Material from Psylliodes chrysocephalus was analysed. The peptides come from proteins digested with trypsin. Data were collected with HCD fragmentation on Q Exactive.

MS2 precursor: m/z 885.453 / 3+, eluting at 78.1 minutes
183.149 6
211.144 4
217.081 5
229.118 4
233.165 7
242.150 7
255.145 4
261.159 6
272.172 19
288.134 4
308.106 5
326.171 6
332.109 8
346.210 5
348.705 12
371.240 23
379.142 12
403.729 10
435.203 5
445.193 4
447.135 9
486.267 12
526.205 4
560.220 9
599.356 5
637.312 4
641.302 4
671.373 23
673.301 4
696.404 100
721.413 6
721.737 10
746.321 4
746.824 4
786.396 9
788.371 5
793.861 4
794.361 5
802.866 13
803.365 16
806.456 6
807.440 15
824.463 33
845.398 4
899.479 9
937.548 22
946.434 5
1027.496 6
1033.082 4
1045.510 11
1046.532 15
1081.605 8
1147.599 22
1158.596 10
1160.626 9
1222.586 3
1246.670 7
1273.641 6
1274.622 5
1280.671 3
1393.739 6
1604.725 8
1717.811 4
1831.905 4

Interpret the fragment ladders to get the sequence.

The neutral mass of the precursor (m/z 885.453, 3+) is 2653.337 Da.

y-ion ladder, read starting at the C-terminus, from H2O plus a proton (19.018):
y2 272.172: +253.154 = a gap that may be P + R (this step gives no order)
y3 371.240: +99.068 = V
y4 486.267: +115.027 = D
y5 599.356: +113.089 = L/I
y6 696.404: +97.048 = P
y7 824.463: +128.059 = Q
y8 937.548: +113.085 = L/I
y? 1280.671: +343.123 = a gap, left open
Subtracting the last y ion from MH+: 1373.67 = a gap, left open

Take a proton (1.007) as the start and read the b series from the N-terminus:
b2 261.159: +260.152 = a gap that may be F + L/I (this step gives no order)
b? 641.302: +380.143 = a gap, left open
b? 788.371: +147.069 = F
b? 845.398: +57.027 = G
b? 946.434: +101.036 = T
b? 1045.510: +99.076 = V
b? 1158.596: +113.086 = L/I
b? 1604.725: +446.129 = a gap, left open
b? 1717.811: +113.086 = L/I

From b 1158.596, y 1280.671 and the neutral mass: 216.08 = a gap that may be D + T, or E + S (this step gives no order)
From b 1604.725, y 1280.671 and the neutral mass: 230.04 = a mass that would fit D + D

Result: [260.152 Da][380.143 Da]FGTVL[216.08 Da][230.04 Da]LLQPLDV[253.154 Da], incomplete where a mass is shown. I and L are not distinguished.

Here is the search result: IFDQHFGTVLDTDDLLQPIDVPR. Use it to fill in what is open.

IF accounts for the 260.152 gap (calc. 260.152).
DQH accounts for the 380.143 gap (calc. 380.144).
DT accounts for the 216.08 gap (calc. 216.075).
DD accounts for the 230.04 gap (calc. 230.054).
PR accounts for the 253.154 gap (calc. 253.154).
Peptide mass: 2653.339 Da (calculated).

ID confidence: very high
Fragment ions:
mz,ion
272.172,y2
371.240,y3
486.267,y4
599.356,y5
696.404,y6
348.705,y6(2+)
824.463,y7
937.548,y8
1280.671,y11
261.159,b2
641.302,b5
788.371,b6
845.398,b7
946.434,b8
1045.510,b9
1158.596,b10
637.312,b11(2+)
1604.725,b14
802.866,b14(2+)
1717.811,b15
255.145,y2-NH3
806.456,y7-H2O
807.440,y7-NH3
403.729,y7-H2O(2+)
1027.496,b9-H2O
793.861,b14-H2O(2+)
794.361,b14-NH3(2+)
233.165,a2
183.149,int(PI-CO)
211.144,int(PI)
217.081,int(DT)
229.118,int(LD)
242.150,int(LQ)
326.171,int(PID)
332.109,int(DTD)
445.193,int(LDTD)
447.135,int(DTDD)
803.365,b14(2+) iso1
Probable second peptide in the scan: AFC(+57.02)FVTFLDPEVAQK [z=2] - y3 346.210, b3 379.142, y6 671.373, y7 786.396, y8 899.479, y10 1147.599, y11 1246.670, y12 1393.739